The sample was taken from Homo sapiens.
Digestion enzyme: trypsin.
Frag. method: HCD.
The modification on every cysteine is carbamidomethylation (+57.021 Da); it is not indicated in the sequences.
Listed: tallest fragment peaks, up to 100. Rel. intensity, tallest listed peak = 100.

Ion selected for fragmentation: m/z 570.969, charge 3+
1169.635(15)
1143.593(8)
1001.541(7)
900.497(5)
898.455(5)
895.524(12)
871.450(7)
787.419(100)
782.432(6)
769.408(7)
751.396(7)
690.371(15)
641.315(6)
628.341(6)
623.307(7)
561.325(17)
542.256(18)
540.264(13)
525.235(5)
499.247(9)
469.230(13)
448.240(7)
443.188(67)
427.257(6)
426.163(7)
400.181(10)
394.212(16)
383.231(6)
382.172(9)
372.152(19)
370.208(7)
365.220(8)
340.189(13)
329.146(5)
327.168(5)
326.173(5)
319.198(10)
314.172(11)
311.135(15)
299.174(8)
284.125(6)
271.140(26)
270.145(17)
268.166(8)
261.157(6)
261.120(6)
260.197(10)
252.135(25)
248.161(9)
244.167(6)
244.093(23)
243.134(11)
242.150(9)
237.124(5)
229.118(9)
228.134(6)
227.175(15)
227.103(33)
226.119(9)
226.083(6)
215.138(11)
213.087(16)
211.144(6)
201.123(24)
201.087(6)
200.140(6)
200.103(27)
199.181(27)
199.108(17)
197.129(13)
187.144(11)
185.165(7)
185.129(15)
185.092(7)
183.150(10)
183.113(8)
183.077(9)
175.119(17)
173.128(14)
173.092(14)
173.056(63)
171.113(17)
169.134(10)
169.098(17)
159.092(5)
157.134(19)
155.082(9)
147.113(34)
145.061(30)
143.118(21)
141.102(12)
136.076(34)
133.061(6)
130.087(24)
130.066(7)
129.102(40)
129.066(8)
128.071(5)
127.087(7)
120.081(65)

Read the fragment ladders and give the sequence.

The precursor appears at m/z 570.969 with charge 3+; its neutral mass is 1709.885 Da.

y series from the C-terminal end, starting value H2O + H+ (19.018):
y1 147.113: +128.095 = K
y2 248.161: +101.048 = T
y3 319.198: +71.037 = A
y4 448.240: +129.042 = E
y5 561.325: +113.085 = L/I
y6 690.371: +129.046 = E
y7 787.419: +97.048 = P
y8 900.497: +113.078 = L/I
y? 1169.635: +269.138 = an unassigned stretch
MH+ - last y ion: 541.26 = an unassigned stretch

b ions in order from the N-terminus, measured from a proton (1.007):
b? 173.056: +172.049 = a gap (could be D + G, in either order)
b? 244.093: +71.037 = A
b? 372.152: +128.059 = Q
b? 443.188: +71.036 = A
b? 542.256: +99.068 = V

That gives {172.049}AQAV{269.138}LPELEATK; these steps do not settle the rest. Each L may be isoleucine.

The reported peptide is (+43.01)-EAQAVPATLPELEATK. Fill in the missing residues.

(+43.01)-E weighs 172.048, for the gap of 172.049.
PAT weighs 269.138, for the gap of 269.138.
Its calculated mass is 1709.884 Da, and the precursor gives 1709.885.

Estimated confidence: 0.99
Annotation: {"y_1+": 147.11, "y_2+": 248.16, "y_3+": 319.20, "y_4+": 448.24, "y_5+": 561.33, "y_6+": 690.37, "y_7+": 787.42, "y_7++": 394.21, "y_8+": 900.50, "y_11+": 1169.64, "b_1+": 173.06, "b_2+": 244.09, "b_3+": 372.15, "b_4+": 443.19, "b_5+": 542.26, "y_1-H2O+": 129.10, "y_1-NH3+": 130.09, "y_7-H2O+": 769.41, "b_2-H2O+": 226.08, "b_4-NH3+": 426.16, "b_5-NH3+": 525.24, "a_1+": 145.06, "PAT-H2O internal": 252.14, "AVP internal": 268.17, "PAT internal": 270.15, "AQA internal": 271.14, "LEA internal": 314.17, "LPE internal": 340.19, "AQAV internal": 370.21, "PATL internal": 383.23, "PELE internal": 469.23, "PELEA internal": 540.26, "PELEAT internal": 641.32}